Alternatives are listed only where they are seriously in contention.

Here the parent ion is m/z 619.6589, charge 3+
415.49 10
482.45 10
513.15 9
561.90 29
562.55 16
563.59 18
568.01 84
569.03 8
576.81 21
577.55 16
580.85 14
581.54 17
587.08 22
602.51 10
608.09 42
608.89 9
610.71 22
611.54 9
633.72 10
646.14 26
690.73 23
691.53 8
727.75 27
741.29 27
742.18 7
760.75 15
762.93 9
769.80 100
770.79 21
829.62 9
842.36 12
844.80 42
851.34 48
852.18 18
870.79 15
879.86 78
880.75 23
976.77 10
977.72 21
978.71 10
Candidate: VGYGTNIQDNTLVHVAR
Probability: 0.99
Precursor mass error: +0.4 ppm
Intensity explained: 45%
Cleavages seen: 9 of 16
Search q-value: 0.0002
Protein: Gamma carbonic anhydrase (SELMODRAFT_145865, D8RCC3)
Residues: 92-108
Order not fixed by the main ion series: Q8-L12, H14-R17
What each peak is:
* 482.45 = y4
* 581.54 = y5
* 576.81 = y10(2+)
* 633.72 = y11(2+)
* 690.73 = y12(2+)
* 741.29 = y13(2+)
* 769.80 = y14(2+)
* 851.34 = y15(2+)
* 879.86 = y16(2+)
* 568.01 = y15(3+) or y10-H2O(2+)

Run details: Sample organism: Selaginella moellendorffii. The sample: run type: fraction series; material: green tissue; extract: native protein extract, size exclusion chromatography; fraction: SEC fraction 12. The protease used was trypsin. Which instrument? Orbitrap Fusion Lumos. Fragment tolerance: 0.5 m/z.